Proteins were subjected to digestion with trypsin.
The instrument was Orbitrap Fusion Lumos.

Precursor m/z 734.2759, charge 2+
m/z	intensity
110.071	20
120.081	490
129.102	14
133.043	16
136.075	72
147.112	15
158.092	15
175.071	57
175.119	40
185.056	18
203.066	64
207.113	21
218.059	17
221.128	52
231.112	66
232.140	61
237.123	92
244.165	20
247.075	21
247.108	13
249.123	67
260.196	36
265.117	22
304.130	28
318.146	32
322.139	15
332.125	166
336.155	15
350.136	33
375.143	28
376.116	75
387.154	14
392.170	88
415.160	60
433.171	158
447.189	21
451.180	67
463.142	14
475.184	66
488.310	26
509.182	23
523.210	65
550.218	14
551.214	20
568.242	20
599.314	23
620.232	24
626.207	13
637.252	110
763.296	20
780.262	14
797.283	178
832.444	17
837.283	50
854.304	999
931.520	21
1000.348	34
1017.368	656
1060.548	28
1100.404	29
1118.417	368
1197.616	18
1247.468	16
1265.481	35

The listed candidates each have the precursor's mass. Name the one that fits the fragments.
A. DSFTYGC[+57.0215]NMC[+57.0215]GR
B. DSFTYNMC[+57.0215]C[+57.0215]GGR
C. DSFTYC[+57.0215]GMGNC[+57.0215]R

Result: A, DSFTYGC[+57.0215]NMC[+57.0215]GR.

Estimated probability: 0.99
Assigned peaks:
120.081 → immonium F
133.043 → immonium C(cam)
136.075 → immonium Y
158.092 → y1-17
175.071 → a2
175.119 → y1
185.056 → b2-18
203.066 → b2
218.059 → internal GC[+57.0215]
221.128 → internal FT-28
231.112 → internal FT-18
232.140 → y2
237.123 → internal TY-28
247.108 → internal TY-18
249.123 → internal FT
265.117 → internal TY
318.146 → internal SFT-18
322.139 → a3
332.125 → b3-18
336.155 → internal SFT
350.136 → b3
375.143 → y3-17
392.170 → y3
433.171 → b4-18
451.180 → b4
463.142 → internal GC[+57.0215]NM
509.182 → y8^2+
523.210 → y4
620.232 → y5-17
637.252 → y5
780.262 → y6-17
797.283 → y6
837.283 → y7-17
854.304 → y7
1000.348 → y8-17
1017.368 → y8
1100.404 → y9-18
1118.417 → y9
1247.468 → y10-18
1265.481 → y10